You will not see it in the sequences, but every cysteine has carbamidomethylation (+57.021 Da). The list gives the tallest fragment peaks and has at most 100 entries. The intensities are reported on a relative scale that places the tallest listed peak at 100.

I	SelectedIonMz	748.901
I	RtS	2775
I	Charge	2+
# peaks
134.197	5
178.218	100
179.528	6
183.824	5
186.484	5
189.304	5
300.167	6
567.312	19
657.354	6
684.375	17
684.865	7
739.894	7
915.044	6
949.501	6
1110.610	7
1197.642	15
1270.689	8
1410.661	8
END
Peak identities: 567.312 y5, 1110.610 y10, 1197.642 y11 +S, 300.167 b2 +GK[GG], 739.894 precursor-18^2+
Top hit: GK[GG]SETILSPPPEK (prob. 0.90)
Calculated mass: 1495.7882 Da; Matched intensity: 23%; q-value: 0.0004; From protein: Core histone macro-H2A.2 (MACROH2A2, Q9P0M6); Protein positions: 122-134; Precursor neutral mass: 1495.787 Da

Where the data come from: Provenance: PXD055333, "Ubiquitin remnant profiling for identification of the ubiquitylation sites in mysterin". In terms of species, the sample is from Homo sapiens. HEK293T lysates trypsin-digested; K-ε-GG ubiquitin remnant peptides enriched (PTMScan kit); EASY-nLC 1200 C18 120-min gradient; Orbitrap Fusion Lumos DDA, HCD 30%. Proteolysis: trypsin. Run on Orbitrap Fusion Lumos, fragmented with HCD.